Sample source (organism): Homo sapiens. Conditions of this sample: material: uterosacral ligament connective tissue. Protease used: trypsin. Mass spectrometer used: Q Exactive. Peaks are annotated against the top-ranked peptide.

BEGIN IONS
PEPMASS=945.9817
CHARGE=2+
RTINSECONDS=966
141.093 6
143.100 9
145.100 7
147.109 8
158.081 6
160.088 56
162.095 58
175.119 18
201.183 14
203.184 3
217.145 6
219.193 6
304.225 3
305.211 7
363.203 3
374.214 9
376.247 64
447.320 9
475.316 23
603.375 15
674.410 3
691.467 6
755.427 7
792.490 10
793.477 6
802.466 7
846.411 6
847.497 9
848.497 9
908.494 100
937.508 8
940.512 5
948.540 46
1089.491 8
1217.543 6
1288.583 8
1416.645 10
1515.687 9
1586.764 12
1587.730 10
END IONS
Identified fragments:
175.119	y(1) +R
374.214	y(3) +AQ
846.411	y(7)
1089.491	y(10) +GGE
1217.543	y(11) +Q
1288.583	y(12) +A
1416.645	y(13) +Q
1515.687	y(14) +V
376.247	b(1) +(itraq8)-A
475.316	b(2) +V
603.375	b(3) +Q
674.410	b(4) +A
802.466	b(5) +Q
447.320	a(2)
305.211	tag ion
Likeliest peptide: (itraq8)-AVQAQGGESQQEAQR - 99%
Molecular formula: C69[13C]7H127N26[15N]O29; Theoretical neutral mass: 1889.9498 Da; Precursor error: -0.5 ppm; Share of listed intensity explained: 33%; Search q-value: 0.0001; Protein match: Nuclear mitotic apparatus protein 1 (NUMA1, Q14980); Protein's organism: Homo sapiens; Neutral mass: 1889.949 Da; Residues the ladder does not order: G6-E8, S9-E12, A13-Q14